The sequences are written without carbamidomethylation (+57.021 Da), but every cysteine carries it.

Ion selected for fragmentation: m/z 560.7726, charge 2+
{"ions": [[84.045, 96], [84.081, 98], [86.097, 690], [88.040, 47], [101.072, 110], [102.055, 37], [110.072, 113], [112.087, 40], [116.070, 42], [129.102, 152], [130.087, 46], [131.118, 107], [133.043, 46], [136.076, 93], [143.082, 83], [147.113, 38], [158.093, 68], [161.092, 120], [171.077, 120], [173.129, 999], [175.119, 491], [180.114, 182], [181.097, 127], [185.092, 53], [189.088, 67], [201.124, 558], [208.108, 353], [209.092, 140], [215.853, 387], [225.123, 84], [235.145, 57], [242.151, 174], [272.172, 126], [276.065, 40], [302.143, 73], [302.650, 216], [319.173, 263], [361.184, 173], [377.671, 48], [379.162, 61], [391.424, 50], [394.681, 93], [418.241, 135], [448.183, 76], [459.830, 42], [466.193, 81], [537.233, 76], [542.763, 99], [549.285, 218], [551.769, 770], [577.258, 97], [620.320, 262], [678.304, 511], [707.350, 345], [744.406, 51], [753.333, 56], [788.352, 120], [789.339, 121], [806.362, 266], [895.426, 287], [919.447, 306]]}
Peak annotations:
ion	m/z
y1	175.119
y3	319.173
y4	418.241
y5	549.285
y6	620.320
y7	707.350
y9	895.426
y1-NH3	158.093
y3-NH3	302.143
b2-H2O	208.108
b2-NH3	209.092
a1	101.072
prec-H2O++	551.769
immonium Q-NH3	84.045
immonium R-NH3	112.087
First choice: QPSTSAMVGSR
Reliability: confident, 99%
Modified residues: none; Molecular formula: C44H77N15O17S; Theoretical neutral mass: 1119.5343 Da; Precursor error: -3.2 ppm; Explained intensity: 34%; Cleavages seen: 7 of 10; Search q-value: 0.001; Observed mass: 1119.531 Da; Residues the ladder does not order: Q1-P2, S3-T4, G9-S10
Apparently also in the isolation window: TVIQTTDADR, 2+, precursor 560.29. Ions: b2 201.124, y3 361.184, y5 577.258, y6 678.304, y7 806.362, y8 919.447

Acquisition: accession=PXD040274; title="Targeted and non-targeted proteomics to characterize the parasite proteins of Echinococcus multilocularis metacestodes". Source species: Echinococcus multilocularis. Recorded for this sample: material: metacestode vesicle tissue; method: nanoLC C18, Q Exactive, data-dependent label-free. The proteins had been digested by trypsin. Precursor fragmentation: HCD.